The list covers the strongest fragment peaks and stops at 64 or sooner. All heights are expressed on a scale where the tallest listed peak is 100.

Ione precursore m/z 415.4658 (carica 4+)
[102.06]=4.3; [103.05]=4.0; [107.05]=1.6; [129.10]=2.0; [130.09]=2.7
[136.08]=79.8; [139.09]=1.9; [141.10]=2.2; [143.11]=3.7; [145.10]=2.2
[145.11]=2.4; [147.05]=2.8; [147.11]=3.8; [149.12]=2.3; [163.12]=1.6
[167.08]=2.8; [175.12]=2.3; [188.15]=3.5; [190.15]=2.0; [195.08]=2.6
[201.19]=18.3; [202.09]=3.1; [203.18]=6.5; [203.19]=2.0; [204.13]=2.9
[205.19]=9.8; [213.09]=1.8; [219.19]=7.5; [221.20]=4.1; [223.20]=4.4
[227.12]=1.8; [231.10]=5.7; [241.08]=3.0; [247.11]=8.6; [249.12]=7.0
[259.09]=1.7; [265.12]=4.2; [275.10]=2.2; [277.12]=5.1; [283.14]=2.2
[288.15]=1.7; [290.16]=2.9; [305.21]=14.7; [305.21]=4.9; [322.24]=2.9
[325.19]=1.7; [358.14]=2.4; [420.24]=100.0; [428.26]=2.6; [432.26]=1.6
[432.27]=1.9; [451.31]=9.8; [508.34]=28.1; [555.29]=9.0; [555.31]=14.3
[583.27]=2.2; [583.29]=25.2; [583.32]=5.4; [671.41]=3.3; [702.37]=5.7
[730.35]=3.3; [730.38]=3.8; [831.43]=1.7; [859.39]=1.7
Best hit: [iTRAQ8plex]-DYFEEYGK[iTRAQ8plex] - 0.99
Mods: an iTRAQ 8-plex tag on the N-terminus and an iTRAQ 8-plex tag on K8
Share of listed intensity explained: 62%
Cleavages seen: 6 of 7
Taxon: Felis catus
Precursor neutral mass: 1657.834 Da
Peak assignments: 451.31 = y1, 508.34 = y2, 671.41 = y3, 420.24 = b1, 583.29 = b2, 730.38 = b3, 555.31 = a2, 702.37 = a3, 231.10 = internal EE-CO, 241.08 = internal EE-H2O, 249.12 = internal FE-CO, 259.09 = internal EE, 277.12 = internal FE, 102.06 = immonium E, 136.08 = immonium Y, 305.21 = tag ion

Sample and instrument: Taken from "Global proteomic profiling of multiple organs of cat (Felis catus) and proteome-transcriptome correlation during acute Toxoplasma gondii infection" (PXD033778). Sample origin: Felis catus. Sample details: time: 7 days post-infection. Proteins were cut into peptides with trypsin. Mass spectrometer used: TripleTOF 5600.